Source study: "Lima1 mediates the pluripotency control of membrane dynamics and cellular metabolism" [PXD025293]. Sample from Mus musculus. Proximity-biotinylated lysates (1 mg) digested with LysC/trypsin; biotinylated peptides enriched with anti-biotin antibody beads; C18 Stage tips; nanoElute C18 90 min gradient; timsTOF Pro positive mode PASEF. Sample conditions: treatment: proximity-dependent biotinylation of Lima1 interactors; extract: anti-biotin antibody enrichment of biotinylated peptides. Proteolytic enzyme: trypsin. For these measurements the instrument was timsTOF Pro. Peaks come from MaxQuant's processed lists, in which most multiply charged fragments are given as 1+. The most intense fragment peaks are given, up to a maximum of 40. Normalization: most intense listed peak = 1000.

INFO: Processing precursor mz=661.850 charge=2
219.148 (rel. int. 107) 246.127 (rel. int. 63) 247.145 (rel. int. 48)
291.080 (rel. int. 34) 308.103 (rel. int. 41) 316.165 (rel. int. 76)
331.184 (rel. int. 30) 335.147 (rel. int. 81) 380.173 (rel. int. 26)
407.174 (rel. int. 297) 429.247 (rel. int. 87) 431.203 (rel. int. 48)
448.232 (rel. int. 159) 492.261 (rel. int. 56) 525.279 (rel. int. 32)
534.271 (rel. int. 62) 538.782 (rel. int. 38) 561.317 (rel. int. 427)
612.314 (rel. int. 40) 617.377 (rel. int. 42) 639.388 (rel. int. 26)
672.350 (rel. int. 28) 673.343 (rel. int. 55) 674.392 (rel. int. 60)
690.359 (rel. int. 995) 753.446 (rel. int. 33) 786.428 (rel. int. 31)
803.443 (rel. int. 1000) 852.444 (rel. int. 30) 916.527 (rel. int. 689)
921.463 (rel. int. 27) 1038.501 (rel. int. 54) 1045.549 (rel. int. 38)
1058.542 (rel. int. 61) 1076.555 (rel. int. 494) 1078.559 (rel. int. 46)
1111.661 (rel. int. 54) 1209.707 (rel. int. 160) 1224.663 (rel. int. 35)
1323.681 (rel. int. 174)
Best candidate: VFC(+57.02)LLELLC(+57.02)R, 0.99
Mods: carbamidomethylation on C3 and carbamidomethylation on C9 | Chemical formula: C59H99N15O15S2 | Theoretical neutral mass: 1321.6887 Da | Share of listed intensity explained: 78% | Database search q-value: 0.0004 | Protein's organism: Mus musculus | Peptide ends: one end was not made by the enzyme
Labelled peaks:
y6 803.44
y5 690.36
y7 916.53
y8 1076.56
y4 561.32
b3 407.17
y3 448.23
a2 219.15
y2 335.15
internal FC(+57.02)LL 534.27
y8-H2O 1058.54
b2 247.15
y3-NH3 431.20
internal FC(+57.02) 308.10
y9++ 612.31
y8++ 538.78
y5-H2O 672.35